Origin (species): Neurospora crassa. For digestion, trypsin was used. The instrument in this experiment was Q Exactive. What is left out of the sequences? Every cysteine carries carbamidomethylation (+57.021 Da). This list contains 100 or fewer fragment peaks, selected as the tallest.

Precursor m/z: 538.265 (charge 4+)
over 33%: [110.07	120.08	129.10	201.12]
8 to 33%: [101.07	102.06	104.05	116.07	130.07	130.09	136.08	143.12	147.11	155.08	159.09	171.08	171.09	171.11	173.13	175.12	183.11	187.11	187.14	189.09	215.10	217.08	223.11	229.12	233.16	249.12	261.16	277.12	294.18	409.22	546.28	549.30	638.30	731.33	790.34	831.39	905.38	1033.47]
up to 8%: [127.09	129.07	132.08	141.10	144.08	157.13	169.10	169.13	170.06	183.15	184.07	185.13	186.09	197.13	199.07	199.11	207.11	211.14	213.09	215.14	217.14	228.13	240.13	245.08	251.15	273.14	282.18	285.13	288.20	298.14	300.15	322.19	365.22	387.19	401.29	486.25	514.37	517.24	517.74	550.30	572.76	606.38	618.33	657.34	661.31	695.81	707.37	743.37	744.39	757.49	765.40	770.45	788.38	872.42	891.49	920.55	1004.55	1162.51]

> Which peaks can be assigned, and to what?
- 102.06: imm(E)
- 110.07: imm(H)
- 120.08: imm(F)
- 175.12: y1
- 233.16: a2
- 261.16: b2
- 300.15: LAD internal
- 322.19: y2
- 387.19: SLAD internal
- 409.22: y3
- 486.25: DLQ(+0.98)K internal
- 517.24: y8++
- 517.74: y8++ isotope
- 546.28: y4
- 572.76: y9-H2O++
- 638.30: y10++
- 661.31: y5
- 695.81: y11++
- 731.33: y12++
- 790.34: y6
- 831.39: y14++
- 872.42: y15-NH3++
- 905.38: y7
- 1033.47: y8
- 1162.51: y9

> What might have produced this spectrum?
IFEVSLADLQ(+0.98)KDEDHSFR, 99%

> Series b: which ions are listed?
b2.